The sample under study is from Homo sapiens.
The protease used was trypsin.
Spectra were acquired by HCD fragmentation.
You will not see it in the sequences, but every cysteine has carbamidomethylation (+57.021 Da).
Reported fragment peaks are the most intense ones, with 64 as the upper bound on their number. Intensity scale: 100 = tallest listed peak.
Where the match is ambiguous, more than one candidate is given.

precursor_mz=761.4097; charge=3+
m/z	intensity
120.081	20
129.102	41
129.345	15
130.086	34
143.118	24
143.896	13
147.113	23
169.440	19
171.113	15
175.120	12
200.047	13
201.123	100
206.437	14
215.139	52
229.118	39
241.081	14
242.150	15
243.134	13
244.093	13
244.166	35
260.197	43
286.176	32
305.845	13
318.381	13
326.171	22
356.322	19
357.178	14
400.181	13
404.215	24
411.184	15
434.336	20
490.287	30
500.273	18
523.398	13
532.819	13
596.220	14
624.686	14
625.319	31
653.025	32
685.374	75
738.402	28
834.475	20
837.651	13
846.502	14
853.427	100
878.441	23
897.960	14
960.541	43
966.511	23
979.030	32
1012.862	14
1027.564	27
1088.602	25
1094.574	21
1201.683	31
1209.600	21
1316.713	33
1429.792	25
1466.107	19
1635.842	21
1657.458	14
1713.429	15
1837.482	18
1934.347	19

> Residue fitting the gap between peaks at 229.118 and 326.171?
It works out to 97.053, which fits proline (P) (residue mass 97.053).

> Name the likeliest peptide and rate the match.
DLPPDTTLLDLQNN(+0.98)KITEIK (confidence 85%); DLPPDTTLLDLQN(+0.98)NKITEIK (confidence 10%)

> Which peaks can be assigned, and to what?
129.102 is y(1)-18 | 130.086 is y(1)-17 | 147.113 is y(1) | 201.123 is a(2) | 215.139 is internal TL | 229.118 is b(2) | 242.150 is internal LQ | 243.134 is internal EI | 260.197 is y(2) | 326.171 is b(3) | 357.178 is internal DLQ | 490.287 is y(4) | 625.319 is internal PPDTTL | 653.025 is y(17)^3 | 685.374 is y(18)^3 | 846.502 is y(7) | 853.427 is b(8) | 960.541 is y(8) | 966.511 is b(9) | 979.030 is y(17)^2 | 1027.564 is y(18)^2 | 1088.602 is y(9) | 1201.683 is y(10) | 1316.713 is y(11) | 1429.792 is y(12)